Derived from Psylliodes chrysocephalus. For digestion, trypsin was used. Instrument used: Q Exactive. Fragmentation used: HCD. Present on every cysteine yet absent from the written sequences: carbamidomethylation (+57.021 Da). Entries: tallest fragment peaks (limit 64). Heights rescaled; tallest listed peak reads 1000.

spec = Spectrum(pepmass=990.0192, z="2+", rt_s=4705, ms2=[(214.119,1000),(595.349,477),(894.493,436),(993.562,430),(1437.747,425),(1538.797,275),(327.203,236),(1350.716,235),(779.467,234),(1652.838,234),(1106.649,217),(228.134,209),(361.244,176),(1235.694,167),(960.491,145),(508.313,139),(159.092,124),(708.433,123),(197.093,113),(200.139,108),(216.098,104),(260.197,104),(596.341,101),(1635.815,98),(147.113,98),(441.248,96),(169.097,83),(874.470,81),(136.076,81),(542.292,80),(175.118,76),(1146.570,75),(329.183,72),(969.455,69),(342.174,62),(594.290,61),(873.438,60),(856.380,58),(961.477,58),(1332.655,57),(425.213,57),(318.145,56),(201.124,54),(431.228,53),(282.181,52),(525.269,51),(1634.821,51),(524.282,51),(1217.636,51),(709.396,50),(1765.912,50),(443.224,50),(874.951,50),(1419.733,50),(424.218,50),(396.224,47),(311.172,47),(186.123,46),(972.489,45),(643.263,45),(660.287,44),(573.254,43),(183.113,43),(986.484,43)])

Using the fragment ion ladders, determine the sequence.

Precursor m/z 990.0192, charge 2+, neutral mass 1978.024 Da.

y-ion series, C-terminus onward, starting at 19.018 (water plus a proton):
y1 147.113: +128.095 = K
y2 260.197: +113.084 = L/I
y3 361.244: +101.047 = T
y4 508.313: +147.069 = F
y5 595.349: +87.036 = S
y6 708.433: +113.084 = L/I
y7 779.467: +71.034 = A
y8 894.493: +115.026 = D
y9 993.562: +99.069 = V
y10 1106.649: +113.087 = L/I
y11 1235.694: +129.045 = E
y12 1350.716: +115.022 = D
y13 1437.747: +87.031 = S
y14 1538.797: +101.050 = T
y15 1652.838: +114.041 = N
y16 1765.912: +113.074 = L/I
Last y ion to MH+: 213.12 = a gap that may be G + R, or N + V (this step gives no order)

b series, reading in from the N-terminus, initial value a proton (1.007):
b2 214.119: +213.112 = a gap that may be G + R, or N + V (this step gives no order)
b3 327.203: +113.084 = L/I
b4 441.248: +114.045 = N
b5 542.292: +101.044 = T
b(n) 986.484: +444.192 = an unresolved gap

Putting the steps together: [213.112 Da]LNTSDELVDALSFTLK. This is not a full sequence. Leu and Ile weigh the same, so both are written L.

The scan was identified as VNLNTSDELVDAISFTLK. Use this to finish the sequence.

VN weighs 213.111, for the gap of 213.112.
Total: 1978.026 Da calculated, 1978.024 Da from the precursor.

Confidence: 99%
Peak assignments:
ion	m/z
b2	214.119
y5	595.349
y8	894.493
y9	993.562
y13	1437.747
y14	1538.797
b3	327.203
y12	1350.716
y7	779.467
y15	1652.838
y10	1106.649
NL internal	228.134
y3	361.244
y11	1235.694
y4	508.313
y6	708.433
b2-NH3	197.093
NL-CO internal	200.139
NT internal	216.098
y2	260.197
y15-NH3	1635.815
y1	147.113
b4	441.248
b5	542.292
LNT internal	329.183
b9-NH3	969.455
NLN internal	342.174
IS internal	201.124
b5-NH3	525.269
y15-H2O	1634.821
b5-H2O	524.282
y16	1765.912
NLNT internal	443.224
y16-NH3²⁺	874.951
y13-H2O	1419.733
b4-NH3	424.218
LNT-H2O internal	311.172
a2	186.123
IS-H2O internal	183.113
b9	986.484